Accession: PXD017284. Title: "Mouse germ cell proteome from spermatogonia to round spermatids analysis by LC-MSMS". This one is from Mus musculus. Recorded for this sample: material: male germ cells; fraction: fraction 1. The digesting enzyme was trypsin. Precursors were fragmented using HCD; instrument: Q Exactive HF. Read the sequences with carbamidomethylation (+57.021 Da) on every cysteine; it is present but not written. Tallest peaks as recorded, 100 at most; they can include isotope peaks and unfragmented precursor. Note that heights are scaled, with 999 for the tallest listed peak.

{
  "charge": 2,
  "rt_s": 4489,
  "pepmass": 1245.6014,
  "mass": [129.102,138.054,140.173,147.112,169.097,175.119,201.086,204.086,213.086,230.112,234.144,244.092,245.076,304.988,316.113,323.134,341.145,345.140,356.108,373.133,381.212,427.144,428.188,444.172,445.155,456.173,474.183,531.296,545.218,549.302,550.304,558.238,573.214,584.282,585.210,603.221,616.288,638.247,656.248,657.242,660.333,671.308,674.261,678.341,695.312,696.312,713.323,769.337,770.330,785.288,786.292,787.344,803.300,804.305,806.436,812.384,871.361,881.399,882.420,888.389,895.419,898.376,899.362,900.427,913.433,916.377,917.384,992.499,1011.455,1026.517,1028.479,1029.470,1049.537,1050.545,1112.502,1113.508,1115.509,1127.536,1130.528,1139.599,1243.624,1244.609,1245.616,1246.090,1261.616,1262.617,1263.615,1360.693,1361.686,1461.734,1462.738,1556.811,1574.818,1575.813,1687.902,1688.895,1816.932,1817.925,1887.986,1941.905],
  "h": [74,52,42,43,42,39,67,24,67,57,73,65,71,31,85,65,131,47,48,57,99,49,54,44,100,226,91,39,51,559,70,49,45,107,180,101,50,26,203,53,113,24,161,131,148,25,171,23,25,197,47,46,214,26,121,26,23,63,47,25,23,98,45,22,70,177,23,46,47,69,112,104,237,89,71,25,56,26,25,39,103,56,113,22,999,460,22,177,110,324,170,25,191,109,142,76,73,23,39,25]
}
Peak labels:
y1-H2O 129.102
y1 147.112
int PA 169.097
int EA 201.086
b2-H2O 213.086
int TQ 230.112
y2 234.144
int QD 244.092
int DE 245.076
int DEA 316.113
b3-H2O 341.145
int TQD 345.140
int QDE 373.133
y3 381.212
int QDEA 444.172
int DEAE 445.155
b4-H2O 456.173
b4 474.183
y5-H2O 531.296
y5 549.302
y5 13C 550.304
int PDGWK 584.282
b5-H2O 585.210
b5 603.221
b6-H2O 656.248
b6-NH3 657.242
y6-H2O 660.333
b6 674.261
y6 678.341
int PDGWKE 713.323
b7-H2O 785.288
b7-H2O 13C 786.292
b7 803.300
b7 13C 804.305
y7 806.436
a8 888.389
b8-H2O 898.376
b8-NH3 899.362
b8 916.377
b8 13C 917.384
b9-H2O 1011.455
y9 1049.537
y9 13C 1050.545
b10-H2O 1112.502
b10-H2O 13C 1113.508
b10 1130.528
y11-H2O 1243.624
y11 1261.616
y11 13C 1262.617
y11 13C2 1263.615
y12 1360.693
y12 13C 1361.686
y13 1461.734
y13 13C 1462.738
y14-H2O 1556.811
y14 1574.818
y14 13C 1575.813
y15 1687.902
y15 13C 1688.895
y16 1816.932
y16 13C 1817.925
y17 1887.986
b17 1941.905
Candidates, best first:
1) ETQDEAELLTVPDGWKEPAFSK, 99%
Modified residues: none | Chemical formula: C111H168N26O39 | Calculated mass: 2489.1962 Da | Explained intensity: 81% | Bonds covered: 15 of 21 | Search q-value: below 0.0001 | Protein match: KRR1 small subunit processome component homolog (Krr1, Q8BGA5) | Position in protein: 25-46 | Taxon: Mus musculus | Precursor neutral mass: 2489.188 Da | Order not shown by the fragments: E1-D4, P12-D13, G14-W15, P18-A19